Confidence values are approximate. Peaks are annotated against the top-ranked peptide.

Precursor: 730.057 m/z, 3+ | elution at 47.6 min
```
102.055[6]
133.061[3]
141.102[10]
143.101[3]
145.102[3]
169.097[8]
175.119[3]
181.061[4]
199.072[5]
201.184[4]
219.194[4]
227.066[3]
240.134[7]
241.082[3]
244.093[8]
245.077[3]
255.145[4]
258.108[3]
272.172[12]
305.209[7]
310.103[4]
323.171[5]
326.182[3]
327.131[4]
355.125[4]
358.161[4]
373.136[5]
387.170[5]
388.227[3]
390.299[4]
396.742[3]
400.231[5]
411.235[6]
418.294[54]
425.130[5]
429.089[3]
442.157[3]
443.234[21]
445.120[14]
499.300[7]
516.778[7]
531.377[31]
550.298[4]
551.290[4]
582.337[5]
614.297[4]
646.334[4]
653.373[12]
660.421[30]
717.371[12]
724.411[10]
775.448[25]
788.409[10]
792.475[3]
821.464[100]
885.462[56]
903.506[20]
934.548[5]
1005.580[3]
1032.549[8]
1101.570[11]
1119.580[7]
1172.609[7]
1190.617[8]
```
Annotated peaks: 175.119 is y1 +R; 272.172 is y2 +P; 400.231 is y3 +Q; 499.300 is y4 +V; 646.334 is y5 +M(ox); 717.371 is y6 +A; 788.409 is y7 +A; 885.462 is y8 +P; 443.234 is y8^2; 418.294 is b1 +(itraq8)-I; 531.377 is b2 +L; 660.421 is b3 +E; 775.448 is b4 +D; 903.506 is b5 +Q; 1032.549 is b6 +E; 1119.580 is b7 +S; 1190.617 is b8 +A; 255.145 is y2-NH3; 582.337 is y5-CH4SO; 653.373 is y6-CH4SO; 724.411 is y7-CH4SO; 821.464 is y8-CH4SO; 411.235 is y8-CH4SO^2; 934.548 is y9-CH4SO; 1005.580 is y10-CH4SO; 1101.570 is b7-H2O; 1172.609 is b8-H2O; 390.299 is a1; 141.102 is int(PA-CO); 169.097 is int(PA); 227.066 is int(ED-H2O); 240.134 is int(PAA); 244.093 is int(DQ); 245.077 is int(ED); 258.108 is int(QE); 355.125 is int(EDQ-H2O); 358.161 is int(LED); 373.136 is int(EDQ); 387.170 is int(PAAM(ox)); 614.297 is int(PAAM(ox)VQ); 102.055 is immonium E; 305.209 is tag ion
Candidates, best first:
1) (itraq8)-ILEDQESALPAAM(ox)VQPR, 0.99
Formula: C87[13C]7H158N25[15N]O31S | Matched intensity: 86% | Backbone bonds with an ion: 16 of 16 | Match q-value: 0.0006 | Precursor neutral mass: 2187.149 Da

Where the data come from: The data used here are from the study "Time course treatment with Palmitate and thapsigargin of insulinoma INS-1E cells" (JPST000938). Material from Rattus rattus was analysed. Recorded for this sample: material: INS-1E insulinoma cells; strain: INS-1E. Digestion was done with trypsin. How were the spectra acquired? On LTQ Orbitrap Velos, using HCD.